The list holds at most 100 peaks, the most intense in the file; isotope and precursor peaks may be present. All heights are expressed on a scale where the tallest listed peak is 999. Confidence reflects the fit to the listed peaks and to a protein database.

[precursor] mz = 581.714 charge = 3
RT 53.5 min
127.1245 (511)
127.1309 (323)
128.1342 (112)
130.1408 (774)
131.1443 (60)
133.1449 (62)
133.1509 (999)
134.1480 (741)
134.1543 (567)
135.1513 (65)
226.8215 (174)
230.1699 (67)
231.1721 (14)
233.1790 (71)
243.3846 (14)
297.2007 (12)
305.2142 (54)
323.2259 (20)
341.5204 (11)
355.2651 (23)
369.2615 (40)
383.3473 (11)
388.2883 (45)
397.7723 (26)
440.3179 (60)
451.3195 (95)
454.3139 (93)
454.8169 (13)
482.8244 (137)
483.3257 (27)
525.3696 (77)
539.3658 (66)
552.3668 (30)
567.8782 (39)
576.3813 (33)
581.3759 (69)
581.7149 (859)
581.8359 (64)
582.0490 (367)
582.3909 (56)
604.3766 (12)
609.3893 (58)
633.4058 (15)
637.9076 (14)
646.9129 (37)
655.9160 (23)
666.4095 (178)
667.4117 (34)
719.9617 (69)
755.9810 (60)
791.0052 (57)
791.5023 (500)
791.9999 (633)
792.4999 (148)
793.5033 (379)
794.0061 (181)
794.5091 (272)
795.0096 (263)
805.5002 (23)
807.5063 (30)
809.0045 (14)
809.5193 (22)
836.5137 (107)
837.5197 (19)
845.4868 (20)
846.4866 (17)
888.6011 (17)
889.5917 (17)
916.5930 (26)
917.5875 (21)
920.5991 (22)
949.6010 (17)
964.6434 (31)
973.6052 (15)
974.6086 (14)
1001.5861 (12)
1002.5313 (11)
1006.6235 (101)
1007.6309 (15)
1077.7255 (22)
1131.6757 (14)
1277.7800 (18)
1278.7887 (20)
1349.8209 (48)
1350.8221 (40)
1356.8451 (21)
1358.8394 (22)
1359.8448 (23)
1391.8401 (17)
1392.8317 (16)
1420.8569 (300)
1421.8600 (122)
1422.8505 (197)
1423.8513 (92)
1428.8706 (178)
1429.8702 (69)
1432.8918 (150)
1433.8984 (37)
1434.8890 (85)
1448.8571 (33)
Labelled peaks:
451.3195 y1
552.3668 y2
609.3893 y3
666.4095 y4
836.5137 y6
949.6010 y7
1006.6235 y8
369.2615 b1++
397.7723 b2++
454.3139 b3++
964.6434 b4
482.8244 b4++
1077.7255 b5
539.3658 b5++
567.8782 b6++
646.9129 b8++
637.9076 b8-H2O++
581.7149 precursor+++
305.2142 cleaved tag
127.1245 reporter
127.1309 reporter
128.1342 reporter
130.1408 reporter
131.1443 reporter
133.1449 reporter
133.1509 reporter
134.1480 reporter
134.1543 reporter
135.1513 reporter
454.8169 b3++ isotope
483.3257 b4++ isotope
582.0490 precursor+++ isotope
667.4117 y4 isotope
837.5197 y6 isotope
1007.6309 y8 isotope
Call: [TMTpro]-K[TMTpro]GLGIGGTK[TMTpro]
Match confidence: 99%
Calculated mass: 1742.1236 Da | Share of listed intensity explained: 56% | Bonds covered: 8 of 8 | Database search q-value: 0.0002 | Neutral mass: 1742.120 Da | Order not fixed by the main ion series: none

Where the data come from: Proteolytic enzyme: trypsin. Tandem mass spectra were obtained on Orbitrap Fusion Lumos.